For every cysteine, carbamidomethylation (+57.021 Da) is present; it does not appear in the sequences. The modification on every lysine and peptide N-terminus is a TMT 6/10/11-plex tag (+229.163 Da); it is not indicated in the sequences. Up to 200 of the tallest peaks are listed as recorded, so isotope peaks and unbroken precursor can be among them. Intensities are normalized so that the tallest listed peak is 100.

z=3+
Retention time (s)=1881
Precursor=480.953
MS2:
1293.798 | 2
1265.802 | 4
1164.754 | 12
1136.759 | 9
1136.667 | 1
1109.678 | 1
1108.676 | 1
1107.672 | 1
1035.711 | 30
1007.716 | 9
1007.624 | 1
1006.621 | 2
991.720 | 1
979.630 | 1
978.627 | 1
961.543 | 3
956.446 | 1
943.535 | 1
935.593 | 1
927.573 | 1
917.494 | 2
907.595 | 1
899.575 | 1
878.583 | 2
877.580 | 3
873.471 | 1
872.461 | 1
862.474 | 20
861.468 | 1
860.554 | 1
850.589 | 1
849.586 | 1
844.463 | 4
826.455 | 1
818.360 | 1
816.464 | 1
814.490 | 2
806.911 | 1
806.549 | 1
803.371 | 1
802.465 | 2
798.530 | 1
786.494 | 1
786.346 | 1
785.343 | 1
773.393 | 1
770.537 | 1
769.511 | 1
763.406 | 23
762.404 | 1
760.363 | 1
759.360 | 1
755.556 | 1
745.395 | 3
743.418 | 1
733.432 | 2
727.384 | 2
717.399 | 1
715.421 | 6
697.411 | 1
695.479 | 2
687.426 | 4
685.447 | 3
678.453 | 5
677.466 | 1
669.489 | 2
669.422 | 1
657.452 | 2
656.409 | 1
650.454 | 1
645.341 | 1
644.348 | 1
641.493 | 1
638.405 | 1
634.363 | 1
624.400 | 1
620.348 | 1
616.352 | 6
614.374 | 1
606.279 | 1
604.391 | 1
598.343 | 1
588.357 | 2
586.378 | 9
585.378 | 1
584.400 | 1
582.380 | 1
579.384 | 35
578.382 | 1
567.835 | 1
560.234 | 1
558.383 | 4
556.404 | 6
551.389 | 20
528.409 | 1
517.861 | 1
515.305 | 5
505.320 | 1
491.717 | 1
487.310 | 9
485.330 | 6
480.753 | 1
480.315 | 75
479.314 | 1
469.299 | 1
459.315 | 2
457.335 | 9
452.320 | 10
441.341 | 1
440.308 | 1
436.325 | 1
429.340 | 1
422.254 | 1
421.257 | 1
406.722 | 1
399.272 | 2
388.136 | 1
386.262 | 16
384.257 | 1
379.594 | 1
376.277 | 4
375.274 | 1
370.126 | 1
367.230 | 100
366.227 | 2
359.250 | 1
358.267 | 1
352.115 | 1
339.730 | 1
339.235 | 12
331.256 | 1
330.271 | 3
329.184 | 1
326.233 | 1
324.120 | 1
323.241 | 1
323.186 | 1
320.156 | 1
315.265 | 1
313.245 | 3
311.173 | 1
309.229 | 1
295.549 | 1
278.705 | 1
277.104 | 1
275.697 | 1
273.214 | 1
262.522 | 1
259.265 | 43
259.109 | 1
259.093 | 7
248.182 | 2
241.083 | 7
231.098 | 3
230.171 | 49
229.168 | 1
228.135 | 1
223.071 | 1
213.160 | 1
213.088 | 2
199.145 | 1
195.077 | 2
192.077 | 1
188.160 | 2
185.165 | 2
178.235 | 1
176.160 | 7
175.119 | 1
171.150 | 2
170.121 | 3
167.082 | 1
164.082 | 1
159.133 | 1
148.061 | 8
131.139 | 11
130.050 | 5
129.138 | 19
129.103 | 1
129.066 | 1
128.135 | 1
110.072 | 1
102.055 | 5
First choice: HIVVKEEE
Match confidence: confident
PTMs: only the fixed ones
Formula: C59[13C]8H111N13[15N]2O19
Explained intensity: 63%
Cleavages seen: 7 of 7
Source protein: Small ribosomal subunit protein bS6 (rpsF, P21468)
Taxon: Bacillus subtilis
Stretches of unproven order: none
Annotated peaks:
367.230 b1
230.171 intact tag
579.384 b3
1035.711 b5
763.406 y4
551.389 a3
862.474 y5
129.138 tag reporter
339.235 a1
1164.754 b6
131.139 tag reporter
452.320 a2
457.335 VK internal
586.378 VKE internal
487.310 KE internal
1007.716 a5
1136.759 a6
148.061 y1
259.093 y2-18
715.421 VKEE internal
556.404 VVK internal
616.352 KEE internal
102.055 imm. E
678.453 b4
130.050 y1-18
1265.802 a7
844.463 y5-18
685.447 VVKE internal
961.543 y6
745.395 y4-18
1293.798 b7
669.489 IVVK internal
171.150 VV-28 internal
185.165 IV-28 internal
459.315 KE-28 internal
650.454 a4
110.072 imm. H
598.343 KEE-18 internal
213.160 IV internal
128.135 tag reporter
469.299 KE-18 internal
199.145 VV internal
429.340 VK-28 internal
943.535 y6-18
388.136 y3-18
339.730 b4^2+
277.104 y2

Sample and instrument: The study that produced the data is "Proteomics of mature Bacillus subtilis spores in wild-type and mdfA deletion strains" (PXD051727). This sample is of Bacillus subtilis PY79 origin. Experimental condition: strain: PY79; material: mature spores; extract: high pH reversed-phase peptide fraction; fraction: 1. The proteins were cleaved with trypsin. The measurements were made on Orbitrap Fusion.